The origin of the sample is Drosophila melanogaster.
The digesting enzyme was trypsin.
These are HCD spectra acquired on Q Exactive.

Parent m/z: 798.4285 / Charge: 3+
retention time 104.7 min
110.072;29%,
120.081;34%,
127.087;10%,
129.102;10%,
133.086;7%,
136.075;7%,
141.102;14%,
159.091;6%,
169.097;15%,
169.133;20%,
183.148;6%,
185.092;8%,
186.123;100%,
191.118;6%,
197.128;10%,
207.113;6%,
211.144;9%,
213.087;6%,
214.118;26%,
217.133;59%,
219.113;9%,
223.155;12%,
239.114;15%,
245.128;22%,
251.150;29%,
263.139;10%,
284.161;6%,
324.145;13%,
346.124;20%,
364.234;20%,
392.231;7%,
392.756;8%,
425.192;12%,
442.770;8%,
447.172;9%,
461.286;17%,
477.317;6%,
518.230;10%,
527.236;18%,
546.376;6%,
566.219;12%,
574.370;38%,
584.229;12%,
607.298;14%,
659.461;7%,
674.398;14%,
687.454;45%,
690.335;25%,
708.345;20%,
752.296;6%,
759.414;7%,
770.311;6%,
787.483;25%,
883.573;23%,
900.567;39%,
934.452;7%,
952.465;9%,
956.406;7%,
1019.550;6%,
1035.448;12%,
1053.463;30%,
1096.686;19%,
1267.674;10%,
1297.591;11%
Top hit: NVPILHLIPVPFPSVWHTPDD
Certainty: 0.99
Mods: none
Share of listed intensity explained: 79%
Backbone bonds with an ion: 11 of 20
Precursor neutral mass: 2392.264 Da
Peptide ends: one end was not made by the enzyme
What each peak is:
346.124 y3
447.172 y4
584.229 y5
770.311 y6
956.406 y8
1053.463 y9
527.236 y9^2
1297.591 y11
214.118 b2
674.398 b6
787.483 b7
900.567 b8
1096.686 b10
566.219 y5-18
752.296 y6-18
1035.448 y9-18
518.230 y9-18^2
186.123 a2
169.133 internal VP-28
183.148 internal PI-28
185.092 internal PS
197.128 internal VP
211.144 internal PI
213.087 internal PD
217.133 internal PF-28
223.155 internal LH-28
239.114 internal HT
245.128 internal PF
251.150 internal LH
284.161 internal PSV
324.145 internal WH
364.234 internal ILH
425.192 internal WHT
461.286 internal PILH
477.317 internal ILHL
574.370 internal PILHL
607.298 internal PSVWH
687.454 internal PILHLI
708.345 internal PSVWHT
110.072 Imm-H
120.081 Imm-F
159.091 Imm-W